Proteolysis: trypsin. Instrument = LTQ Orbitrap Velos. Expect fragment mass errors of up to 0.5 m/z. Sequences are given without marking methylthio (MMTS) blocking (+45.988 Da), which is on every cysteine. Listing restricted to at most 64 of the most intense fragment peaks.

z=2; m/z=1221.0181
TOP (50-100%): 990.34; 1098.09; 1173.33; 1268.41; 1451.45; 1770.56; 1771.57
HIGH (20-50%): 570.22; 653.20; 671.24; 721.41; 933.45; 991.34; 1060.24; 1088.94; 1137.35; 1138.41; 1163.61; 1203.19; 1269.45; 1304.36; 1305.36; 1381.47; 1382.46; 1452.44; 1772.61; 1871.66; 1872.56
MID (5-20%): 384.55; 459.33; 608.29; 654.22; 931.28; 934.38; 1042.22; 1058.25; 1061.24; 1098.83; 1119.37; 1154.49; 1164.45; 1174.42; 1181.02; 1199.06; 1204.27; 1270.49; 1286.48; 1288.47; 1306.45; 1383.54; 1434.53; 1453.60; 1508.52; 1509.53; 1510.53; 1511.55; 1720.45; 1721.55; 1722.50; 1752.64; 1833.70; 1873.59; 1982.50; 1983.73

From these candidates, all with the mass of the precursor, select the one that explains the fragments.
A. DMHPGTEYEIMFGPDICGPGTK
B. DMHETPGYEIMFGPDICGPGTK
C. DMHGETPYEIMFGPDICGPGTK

It's C: DMHGETPYEIMFGPDICGPGTK. How many b and y ions does each candidate match? 22 for A, 22 for B and 26 for C.

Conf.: 0.99
Identified fragments:
y6	608.29
y9	933.45
y10	990.34
y11	1137.35
y12	1268.41
y13	1381.47
y14	1510.53
y16	1770.56
y17	1871.66
y20^2	1098.09
y21^2	1163.61
b5	570.22
b6	671.24
b8	931.28
b9	1060.24
b10	1173.33
b11	1304.36
b12	1451.45
b13	1508.52
b15	1720.45
b16	1833.70
b17	1982.50
y11-H2O	1119.37
y16-H2O	1752.64
y21-H2O^2	1154.49
b9-H2O	1042.22
b12-NH3	1434.53
b6-H2O or b11^2	653.20
y9 M+1	934.38
y10 M+1	991.34
b9 M+1	1061.24
y11 M+1	1138.41
b10 M+1	1174.42
y12 M+1	1269.45
b11 M+1	1305.36
y13 M+1	1382.46
b12 M+1	1452.44
b13 M+1	1509.53
y14 M+1	1511.55
b15 M+1	1721.55
y16 M+1	1771.57
y17 M+1	1872.56